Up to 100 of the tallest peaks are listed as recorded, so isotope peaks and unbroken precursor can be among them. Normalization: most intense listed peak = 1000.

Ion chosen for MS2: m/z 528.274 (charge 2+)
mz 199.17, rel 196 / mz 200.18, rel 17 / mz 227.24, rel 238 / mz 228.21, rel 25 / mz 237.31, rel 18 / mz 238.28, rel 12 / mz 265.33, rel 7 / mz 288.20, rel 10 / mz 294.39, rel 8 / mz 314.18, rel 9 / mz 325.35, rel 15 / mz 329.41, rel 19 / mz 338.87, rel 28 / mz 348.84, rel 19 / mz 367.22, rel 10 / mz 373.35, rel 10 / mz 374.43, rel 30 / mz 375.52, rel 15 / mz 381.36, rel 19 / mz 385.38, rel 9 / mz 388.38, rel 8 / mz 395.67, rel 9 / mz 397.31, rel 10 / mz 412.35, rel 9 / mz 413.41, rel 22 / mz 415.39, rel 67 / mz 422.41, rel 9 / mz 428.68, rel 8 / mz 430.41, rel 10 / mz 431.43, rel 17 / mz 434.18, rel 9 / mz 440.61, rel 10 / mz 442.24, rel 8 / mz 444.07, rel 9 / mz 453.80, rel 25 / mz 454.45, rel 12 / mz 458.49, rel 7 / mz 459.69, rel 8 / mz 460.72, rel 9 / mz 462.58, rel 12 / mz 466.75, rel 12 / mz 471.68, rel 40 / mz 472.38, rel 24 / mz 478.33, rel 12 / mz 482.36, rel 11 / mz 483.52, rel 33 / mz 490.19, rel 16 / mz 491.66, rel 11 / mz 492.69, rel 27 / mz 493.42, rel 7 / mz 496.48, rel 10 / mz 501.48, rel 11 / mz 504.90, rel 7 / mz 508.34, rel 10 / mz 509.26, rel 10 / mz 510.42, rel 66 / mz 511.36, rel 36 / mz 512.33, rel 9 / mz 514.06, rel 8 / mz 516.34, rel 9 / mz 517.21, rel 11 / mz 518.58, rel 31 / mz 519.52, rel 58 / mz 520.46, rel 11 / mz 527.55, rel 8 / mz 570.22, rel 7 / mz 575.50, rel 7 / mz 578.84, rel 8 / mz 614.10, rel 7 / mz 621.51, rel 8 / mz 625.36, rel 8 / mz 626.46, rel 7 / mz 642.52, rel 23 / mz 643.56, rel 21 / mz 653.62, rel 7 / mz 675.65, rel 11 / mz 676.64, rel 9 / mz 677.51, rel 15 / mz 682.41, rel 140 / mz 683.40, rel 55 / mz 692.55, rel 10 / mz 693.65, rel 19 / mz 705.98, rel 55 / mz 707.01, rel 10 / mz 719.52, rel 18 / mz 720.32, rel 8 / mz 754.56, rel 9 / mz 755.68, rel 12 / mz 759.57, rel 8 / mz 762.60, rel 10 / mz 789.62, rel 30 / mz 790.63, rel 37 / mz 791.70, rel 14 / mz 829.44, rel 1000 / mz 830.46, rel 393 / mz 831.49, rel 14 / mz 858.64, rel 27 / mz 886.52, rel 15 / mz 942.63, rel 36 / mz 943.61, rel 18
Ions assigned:
682.41: y6
829.44: y7
415.39: y7^2+
942.63: y8
227.24: b2
374.43: b3
413.41: b4-18
199.17: a2
519.52: precursor-18^2+
683.40: y6 isotope
830.46: y7 isotope
943.61: y8 isotope
Top candidate: ILFGEDSFK
Probability correct: 99%
Alternative assignments: none found
Intensity explained: 63%
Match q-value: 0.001
Neutral mass: 1054.533 Da

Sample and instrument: The study's record names Bathymodiolus thermophilus and Bathymodiolus azoricus. Recorded for this sample: material: gill tissue. The enzyme used for digestion was trypsin. MS2 resolution: low (0.5 m/z tolerance).